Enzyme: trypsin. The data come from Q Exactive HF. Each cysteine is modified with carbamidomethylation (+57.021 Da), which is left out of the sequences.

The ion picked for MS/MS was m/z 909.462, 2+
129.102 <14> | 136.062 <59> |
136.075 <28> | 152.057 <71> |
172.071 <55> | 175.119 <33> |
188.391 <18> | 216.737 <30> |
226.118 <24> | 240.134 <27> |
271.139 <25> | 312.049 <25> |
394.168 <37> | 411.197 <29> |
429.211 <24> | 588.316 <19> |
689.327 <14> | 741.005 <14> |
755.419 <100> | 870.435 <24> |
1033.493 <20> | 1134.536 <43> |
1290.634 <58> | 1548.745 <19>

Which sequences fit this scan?
GNVSAVGVTYDGHTALTR
Match confidence: near certain, 99%

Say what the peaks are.
| m/z | ion |
|---|---|
| 755.419 | y(7) |
| 1290.634 | y(12) |
| 172.071 | b(2) |
| 1134.536 | y(10) |
| 175.119 | y(1) |
| 411.197 | b(5)-H2O |
| 136.075 | Imm-Y |
| 271.139 | b(3) |
| 429.211 | b(5) |
| 870.435 | y(8) |
| 1033.493 | y(9) |

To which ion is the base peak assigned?
You are looking at y(7) at m/z 755.419, which corresponds to the last 7 residues (GHTALTR), charge 1+.

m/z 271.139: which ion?
The ion b(3) accounts for m/z 271.139: the first 3 residues (GNV), charge 1+.

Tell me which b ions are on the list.
b2, b3 and b5.

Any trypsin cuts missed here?
None were missed.